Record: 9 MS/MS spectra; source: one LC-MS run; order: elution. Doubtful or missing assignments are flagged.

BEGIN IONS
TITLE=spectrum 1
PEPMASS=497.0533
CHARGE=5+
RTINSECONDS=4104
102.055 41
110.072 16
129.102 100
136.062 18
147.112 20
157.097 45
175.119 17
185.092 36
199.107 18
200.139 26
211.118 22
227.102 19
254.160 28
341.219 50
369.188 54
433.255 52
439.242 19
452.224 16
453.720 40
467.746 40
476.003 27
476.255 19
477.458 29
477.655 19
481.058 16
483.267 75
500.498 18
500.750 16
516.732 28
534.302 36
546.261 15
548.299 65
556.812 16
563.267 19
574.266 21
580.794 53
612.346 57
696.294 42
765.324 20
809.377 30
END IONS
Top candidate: ARPLRVGDTEKPEPERS(+79.97)PPNR
Match confidence: 90%
Runners-up: none
Fragment matches:
102.055,imm(E)
175.119,y1
211.118,b2-NH3
369.188,y3-NH3
433.255,b8^2
467.746,y8-H3PO4^2
477.458,parent-H3PO4^5
477.655,parent-H3PO4^5 M+1
483.267,y4
516.732,y8^2
548.299,b10^2
580.794,y10-H3PO4^2
612.346,b11^2

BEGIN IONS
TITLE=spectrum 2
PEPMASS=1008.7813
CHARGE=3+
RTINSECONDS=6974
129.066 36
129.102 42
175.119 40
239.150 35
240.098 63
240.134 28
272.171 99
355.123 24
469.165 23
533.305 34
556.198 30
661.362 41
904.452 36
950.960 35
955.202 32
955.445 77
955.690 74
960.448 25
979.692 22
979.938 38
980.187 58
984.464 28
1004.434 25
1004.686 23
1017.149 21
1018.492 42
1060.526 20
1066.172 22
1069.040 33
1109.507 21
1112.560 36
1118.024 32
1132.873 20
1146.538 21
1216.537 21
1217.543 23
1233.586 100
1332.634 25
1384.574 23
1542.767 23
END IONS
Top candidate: EQDNSESPNGRTS(+79.97)PLVSQNNEQGSTLR
Match confidence: 80%
Runners-up: EQDNSESPNGRT(+79.97)SPLVSQNNEQGSTLR [10%]
Same sequence; the site is what is uncertain.
Fragment matches, taking the likeliest candidate:
175.119,y1
240.098,b2-H2O
355.123,b3-H2O
469.165,b4-H2O
533.305,y5
556.198,b5-H2O
661.362,y6
904.452,y8
1018.492,y9
1069.040,y20-H3PO4^2
1109.507,y20-NH3^2
1112.560,y21-H3PO4^2
1118.024,y20^2
1146.538,y10
1216.537,y11-NH3
1217.543,y22-NH3^2
1233.586,y11
1332.634,y12
1384.574,b13-H3PO4
1542.767,y14

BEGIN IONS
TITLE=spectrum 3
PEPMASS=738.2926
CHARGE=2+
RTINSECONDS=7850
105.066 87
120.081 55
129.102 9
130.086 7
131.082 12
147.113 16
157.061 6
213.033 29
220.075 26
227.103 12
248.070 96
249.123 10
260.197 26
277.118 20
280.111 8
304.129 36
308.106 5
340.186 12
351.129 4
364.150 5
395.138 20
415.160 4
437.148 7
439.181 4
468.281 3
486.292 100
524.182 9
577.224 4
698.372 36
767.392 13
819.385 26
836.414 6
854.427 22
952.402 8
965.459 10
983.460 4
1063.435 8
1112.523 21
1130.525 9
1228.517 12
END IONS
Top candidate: SC(+57.02)FESS(+79.97)PDPELK
Match confidence: 95%
Runners-up: none
Fragment matches:
120.081,imm(F)
129.102,y1-H2O
130.086,y1-NH3
147.113,y1
220.075,a2
227.103,int PE
248.070,b2
249.123,int FE-CO
260.197,y2
277.118,int FE
280.111,int C(+57.02)F-CO
308.106,int C(+57.02)F
340.186,int PEL
364.150,int FES
395.138,b3
437.148,int C(+57.02)FE
439.181,int PDPE
468.281,y4-H2O
486.292,y4
524.182,b4
698.372,y6
767.392,y7-H3PO4
854.427,y8-H3PO4
952.402,y8
983.460,y9-H3PO4
1063.435,y9-H2O
1228.517,y10

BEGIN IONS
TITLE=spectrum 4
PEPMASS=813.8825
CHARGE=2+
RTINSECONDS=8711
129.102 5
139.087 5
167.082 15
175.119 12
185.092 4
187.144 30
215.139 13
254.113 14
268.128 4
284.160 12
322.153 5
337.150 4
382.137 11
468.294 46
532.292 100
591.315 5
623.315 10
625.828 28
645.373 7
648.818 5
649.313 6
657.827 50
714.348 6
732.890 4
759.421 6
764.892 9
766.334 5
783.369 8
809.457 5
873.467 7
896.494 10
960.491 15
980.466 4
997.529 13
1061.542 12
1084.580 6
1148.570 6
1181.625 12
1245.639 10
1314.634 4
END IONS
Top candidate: TIS(+79.97)PSTSNNIPLM(+15.99)R
Match confidence: 99%
Runners-up: none
Fragment matches:
167.082,int PS-H2O
175.119,y1
185.092,int PS
187.144,a2
215.139,b2
284.160,b3-H3PO4
322.153,y2
382.137,b3
468.294,y4-CH4SO
532.292,y4
591.315,y11-CH4SO^2
623.315,y11^2
645.373,y5
657.827,y12-H3PO4^2
759.421,y6
764.892,parent-H3PO4^2
873.467,y7
896.494,y8-CH4SO
960.491,y8
1061.542,y9
1084.580,y10-CH4SO
1148.570,y10
1181.625,y11-CH4SO
1245.639,y11
1314.634,y12-H3PO4

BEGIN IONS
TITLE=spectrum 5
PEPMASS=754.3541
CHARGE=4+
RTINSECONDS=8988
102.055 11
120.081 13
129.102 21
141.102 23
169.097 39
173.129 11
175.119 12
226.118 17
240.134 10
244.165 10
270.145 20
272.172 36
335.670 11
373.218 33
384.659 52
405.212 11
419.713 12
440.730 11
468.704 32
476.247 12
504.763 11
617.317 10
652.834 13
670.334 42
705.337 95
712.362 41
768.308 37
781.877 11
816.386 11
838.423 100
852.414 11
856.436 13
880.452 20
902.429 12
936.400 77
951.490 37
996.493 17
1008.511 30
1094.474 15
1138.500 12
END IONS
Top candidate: ISREPEPAAGPQAEESATVSAPAPMS(+79.97)PTR
Match confidence: 90%
Runners-up: none
Fragment matches:
102.055,imm(E)
141.102,int PA-CO
169.097,int PA
173.129,a2
175.119,y1
226.118,int PQ
240.134,int PAA
335.670,y6-H3PO4^2
373.218,y3
384.659,y6^2
405.212,b7^2
419.713,y8-H3PO4^2
440.730,b8^2
468.704,y8^2
476.247,b9^2
504.763,b10^2
617.317,b12^2
652.834,b13^2
670.334,y6-H3PO4
712.362,b6
768.308,y6
781.877,b15^2
816.386,b16-H2O^2
838.423,y8-H3PO4
880.452,b8
902.429,b18-H2O^2
936.400,y8
951.490,b9
996.493,y10-H3PO4
1008.511,b10
1094.474,y10

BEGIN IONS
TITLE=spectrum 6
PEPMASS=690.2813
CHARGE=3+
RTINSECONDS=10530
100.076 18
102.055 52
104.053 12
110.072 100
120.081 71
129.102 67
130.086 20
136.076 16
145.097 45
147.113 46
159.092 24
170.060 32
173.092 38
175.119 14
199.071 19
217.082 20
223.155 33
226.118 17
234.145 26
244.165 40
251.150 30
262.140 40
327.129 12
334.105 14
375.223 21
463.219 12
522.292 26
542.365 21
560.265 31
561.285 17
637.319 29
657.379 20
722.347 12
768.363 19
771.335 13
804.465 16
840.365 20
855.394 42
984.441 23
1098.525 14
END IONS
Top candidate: ATSSHFS(+79.97)ASEESMDFLDK
Match confidence: 40%
Runners-up: ATSS(+79.97)HFSASEESMDFLDK [25%]; ATS(+79.97)SHFSASEESMDFLDK [20%]; ATSSHFSAS(+79.97)EESMDFLDK [15%]
Same sequence; the site is what is uncertain.
Fragment matches, taking the likeliest candidate:
102.055,imm(E)
104.053,imm(M)
110.072,imm(H)
120.081,imm(F)
129.102,y1-H2O
130.086,y1-NH3
145.097,a2
147.113,y1
173.092,b2
199.071,int SE-H2O
217.082,int SE
262.140,y2
334.105,int SMD
375.223,y3
522.292,y4
637.319,y5
768.363,y6
771.335,b8-H3PO4
855.394,y7
984.441,y8

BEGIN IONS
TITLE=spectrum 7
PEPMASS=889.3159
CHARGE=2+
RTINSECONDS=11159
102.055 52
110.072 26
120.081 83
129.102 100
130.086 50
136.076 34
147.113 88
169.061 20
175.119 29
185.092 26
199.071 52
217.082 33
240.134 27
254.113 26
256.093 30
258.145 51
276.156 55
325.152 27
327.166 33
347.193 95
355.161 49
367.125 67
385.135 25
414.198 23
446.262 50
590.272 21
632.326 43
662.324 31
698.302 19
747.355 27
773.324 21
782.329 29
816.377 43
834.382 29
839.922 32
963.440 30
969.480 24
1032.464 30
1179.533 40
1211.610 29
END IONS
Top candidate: EGS(+79.97)EFSFS(+79.97)DGEVAEK
Match confidence: 45%
Runners-up: EGSEFS(+79.97)FS(+79.97)DGEVAEK [30%]; EGS(+79.97)EFS(+79.97)FSDGEVAEK [20%]
Same sequence; the site is what is uncertain.
Fragment matches, taking the likeliest candidate:
102.055,a1
120.081,imm(F)
129.102,y1-H2O
130.086,y1-NH3
147.113,y1
169.061,b2-H2O
256.093,b3-H3PO4
258.145,y2-H2O
276.156,y2
347.193,y3
385.135,b4-H3PO4
446.262,y4
632.326,y6
747.355,y7
816.377,y8-H3PO4
963.440,y9-H3PO4

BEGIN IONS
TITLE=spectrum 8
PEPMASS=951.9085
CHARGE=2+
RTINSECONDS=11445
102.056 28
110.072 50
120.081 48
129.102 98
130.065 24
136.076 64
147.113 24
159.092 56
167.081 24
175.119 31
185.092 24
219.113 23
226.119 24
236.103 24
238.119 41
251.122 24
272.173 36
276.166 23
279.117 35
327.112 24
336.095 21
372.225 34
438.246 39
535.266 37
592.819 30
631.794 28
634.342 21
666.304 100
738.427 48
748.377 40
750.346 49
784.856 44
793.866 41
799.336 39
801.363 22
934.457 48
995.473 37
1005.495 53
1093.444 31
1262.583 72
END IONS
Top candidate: AFSPAS(+79.97)PC(+57.02)AWNVC(+57.02)VTR
Match confidence: 99%
Runners-up: none
Fragment matches:
120.081,imm(F)
159.092,imm(W)
167.081,int SP-H2O
175.119,y1
185.092,int SP
219.113,b2
276.166,y2
336.095,int PAS(+79.97)
535.266,y4
631.794,y10^2
666.304,y11-H3PO4^2
748.377,y6
750.346,y13-H3PO4^2
793.866,y14-H3PO4^2
799.336,y13^2
934.457,y7
1005.495,y8
1262.583,y10

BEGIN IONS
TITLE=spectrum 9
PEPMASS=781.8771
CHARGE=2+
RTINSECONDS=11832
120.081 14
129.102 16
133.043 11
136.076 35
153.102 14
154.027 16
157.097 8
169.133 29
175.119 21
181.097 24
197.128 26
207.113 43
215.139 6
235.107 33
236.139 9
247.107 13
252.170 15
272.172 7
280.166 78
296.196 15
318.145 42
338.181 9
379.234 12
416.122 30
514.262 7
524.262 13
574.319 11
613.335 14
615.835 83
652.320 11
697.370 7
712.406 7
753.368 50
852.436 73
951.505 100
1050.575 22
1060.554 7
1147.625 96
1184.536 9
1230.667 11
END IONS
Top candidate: AYT(+79.97)PVVVTQWYR
Match confidence: 99%
Runners-up: none
Fragment matches:
136.076,imm(Y)
169.133,int PV-CO
175.119,y1
197.128,int PV
207.113,a2
235.107,b2
296.196,int PVV
318.145,b3-H3PO4
338.181,y2
416.122,b3
514.262,b5-H3PO4
524.262,y3
574.319,y9^2
613.335,b6-H3PO4
615.835,y10-H3PO4^2
652.320,y4
697.370,y11-H3PO4^2
712.406,b7-H3PO4
753.368,y5
852.436,y6
951.505,y7
1050.575,y8
1147.625,y9
1230.667,y10-H3PO4

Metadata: Source organism: Homo sapiens. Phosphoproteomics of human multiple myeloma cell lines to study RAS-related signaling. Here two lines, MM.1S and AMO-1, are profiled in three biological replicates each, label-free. Experimental condition: health: multiple myeloma; strain: MM.1S; extract: phosphopeptide enrichment (Fe3+-IMAC). Digestion enzyme: trypsin. The measurements used Q Exactive Plus as the mass spectrometer and HCD for fragmentation.